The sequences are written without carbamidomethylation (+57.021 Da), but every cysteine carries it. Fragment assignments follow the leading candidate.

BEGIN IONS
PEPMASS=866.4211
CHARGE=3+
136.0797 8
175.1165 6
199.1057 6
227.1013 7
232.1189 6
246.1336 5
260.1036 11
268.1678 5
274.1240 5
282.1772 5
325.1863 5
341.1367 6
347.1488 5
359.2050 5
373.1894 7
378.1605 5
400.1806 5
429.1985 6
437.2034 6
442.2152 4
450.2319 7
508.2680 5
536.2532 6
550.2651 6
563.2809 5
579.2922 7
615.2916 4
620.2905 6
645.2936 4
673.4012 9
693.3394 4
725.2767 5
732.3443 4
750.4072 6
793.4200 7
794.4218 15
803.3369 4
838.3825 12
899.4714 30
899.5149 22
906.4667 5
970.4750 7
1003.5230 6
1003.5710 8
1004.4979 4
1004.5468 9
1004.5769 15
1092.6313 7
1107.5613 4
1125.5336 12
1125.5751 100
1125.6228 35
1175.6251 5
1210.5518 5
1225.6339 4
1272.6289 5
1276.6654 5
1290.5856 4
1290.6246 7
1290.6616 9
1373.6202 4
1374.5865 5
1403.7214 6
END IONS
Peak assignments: [(175.1165, "y1"), (673.4012, "y6"), (1125.5751, "y10"), (260.1036, "b2"), (373.1894, "b3"), (536.2532, "b4"), (1210.5518, "b10"), (1373.6202, "b11"), (1107.5613, "y10-H2O"), (550.2651, "CLYL internal")]
Interpretation: VCLYLTSCVNYVPEPENSALLR
Reliability: 90%
Calculated monoisotopic mass: 2596.2665 Da; Share of listed intensity explained: 28%; Backbone bonds with an ion: 8 of 21; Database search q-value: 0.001; Measured neutral mass: 2596.241 Da

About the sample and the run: The sample was obtained from Homo sapiens. Experimental condition: strain: 201B7 induced pluripotent stem cell line (passage 32); material: cell lysate tryptic digest. Digestion: trypsin. Mass spectrometer used: TripleTOF 5600.